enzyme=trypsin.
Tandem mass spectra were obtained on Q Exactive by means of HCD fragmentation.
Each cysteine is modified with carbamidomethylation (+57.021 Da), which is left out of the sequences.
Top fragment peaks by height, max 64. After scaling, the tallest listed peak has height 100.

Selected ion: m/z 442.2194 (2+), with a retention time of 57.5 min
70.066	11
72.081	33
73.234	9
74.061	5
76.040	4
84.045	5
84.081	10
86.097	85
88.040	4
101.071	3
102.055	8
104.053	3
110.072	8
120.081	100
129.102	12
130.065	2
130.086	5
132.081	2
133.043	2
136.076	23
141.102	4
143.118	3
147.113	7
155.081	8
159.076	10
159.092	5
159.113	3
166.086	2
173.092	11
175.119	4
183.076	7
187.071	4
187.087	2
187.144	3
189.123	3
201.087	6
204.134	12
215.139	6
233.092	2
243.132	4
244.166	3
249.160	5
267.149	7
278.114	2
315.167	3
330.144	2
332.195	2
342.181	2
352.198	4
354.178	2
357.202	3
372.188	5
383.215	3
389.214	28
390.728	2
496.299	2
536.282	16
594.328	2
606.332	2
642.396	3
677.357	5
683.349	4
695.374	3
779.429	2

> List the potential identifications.
EAFFGQGK [very strong, 99%]

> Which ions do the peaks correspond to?
120.081 imm(F), 389.214 y4, 536.282 y5, 129.102 y1-H2O, 204.134 y2, 173.092 a2, 84.081 imm(K-NH3), 102.055 a1, 183.076 b2-H2O, 147.113 y1, 201.087 b2, 84.045 imm(E-H2O), 130.086 y1-NH3, 372.188 y4-NH3, 683.349 y6, 101.071 imm(Q), 315.167 y3-NH3, 342.181 y6++, 330.144 b3-H2O, 332.195 y3

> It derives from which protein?
SRCR domain-containing protein (NEMVEDRAFT_v1g124706, A7SND8), residues 159 to 166.

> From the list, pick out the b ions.
b2.

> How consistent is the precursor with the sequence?
theoretical_mz=442.2191; error=+0.8 ppm.